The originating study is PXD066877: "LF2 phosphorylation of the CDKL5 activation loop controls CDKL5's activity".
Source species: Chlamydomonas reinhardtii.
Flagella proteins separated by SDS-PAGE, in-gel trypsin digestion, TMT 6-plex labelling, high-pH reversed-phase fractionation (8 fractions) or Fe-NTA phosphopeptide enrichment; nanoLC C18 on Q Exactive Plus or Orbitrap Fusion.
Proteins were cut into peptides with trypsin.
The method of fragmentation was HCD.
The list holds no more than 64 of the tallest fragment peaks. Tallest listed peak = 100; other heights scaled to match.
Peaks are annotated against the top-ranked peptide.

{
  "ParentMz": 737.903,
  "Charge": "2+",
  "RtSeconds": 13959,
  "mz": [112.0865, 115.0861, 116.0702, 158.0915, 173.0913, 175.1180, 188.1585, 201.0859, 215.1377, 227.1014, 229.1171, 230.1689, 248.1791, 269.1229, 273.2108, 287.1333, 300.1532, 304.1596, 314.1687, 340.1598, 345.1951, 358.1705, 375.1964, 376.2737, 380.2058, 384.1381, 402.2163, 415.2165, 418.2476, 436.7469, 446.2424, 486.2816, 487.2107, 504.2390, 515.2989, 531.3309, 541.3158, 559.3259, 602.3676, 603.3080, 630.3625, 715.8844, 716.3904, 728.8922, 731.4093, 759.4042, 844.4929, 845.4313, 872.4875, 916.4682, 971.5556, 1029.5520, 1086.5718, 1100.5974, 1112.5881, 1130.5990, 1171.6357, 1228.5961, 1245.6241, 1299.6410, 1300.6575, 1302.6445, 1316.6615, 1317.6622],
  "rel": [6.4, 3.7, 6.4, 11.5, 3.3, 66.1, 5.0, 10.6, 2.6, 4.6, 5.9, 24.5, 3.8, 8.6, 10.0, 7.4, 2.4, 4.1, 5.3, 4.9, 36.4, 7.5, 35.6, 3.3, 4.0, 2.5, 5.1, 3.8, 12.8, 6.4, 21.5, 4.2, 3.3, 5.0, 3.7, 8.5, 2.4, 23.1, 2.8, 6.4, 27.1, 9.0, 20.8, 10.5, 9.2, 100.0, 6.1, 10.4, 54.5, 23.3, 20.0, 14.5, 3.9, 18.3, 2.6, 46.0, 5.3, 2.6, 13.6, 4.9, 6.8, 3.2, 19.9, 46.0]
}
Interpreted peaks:
175.1180 → y1 +R
304.1596 → y2 +E
375.1964 → y3 +A
504.2390 → y4 +E
603.3080 → y5 +V
716.3904 → y6 +I
845.4313 → y7 +E
916.4682 → y8 +A
1029.5520 → y9 +L
1130.5990 → y10 +T
345.1951 → b1 +[TMT6plex]-D
446.2424 → b2 +T
559.3259 → b3 +L
630.3625 → b4 +A
759.4042 → b5 +E
872.4875 → b6 +I
971.5556 → b7 +V
1100.5974 → b8 +E
1171.6357 → b9 +A
158.0915 → y1-NH3
287.1333 → y2-NH3
358.1705 → y3-NH3
487.2107 → y4-NH3
1112.5881 → y10-H2O
541.3158 → b3-H2O
418.2476 → a2
531.3309 → a3
602.3676 → a4
731.4093 → a5
844.4929 → a6
728.8922 → parent-H2O++
173.0913 → int(AE-CO)
201.0859 → int(AE)
215.1377 → int(TL)
229.1171 → int(VE)
300.1532 → int(VEA)
314.1687 → int(LAE)
415.2165 → int(TLAE)
112.0865 → Imm-R-NH3
230.1689 → tag ion
ID: [TMT6plex]-DTLAEIVEAER
ID confidence: 0.99
Runners-up: none close
Mods: a TMT 6/10/11-plex tag on the N-terminus
Chemical formula: C60[13C]4H108N15[15N]O23
Calculated mass: 1473.7878 Da
Backbone bonds with an ion: 10 of 10
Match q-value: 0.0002
Order taken from the database: none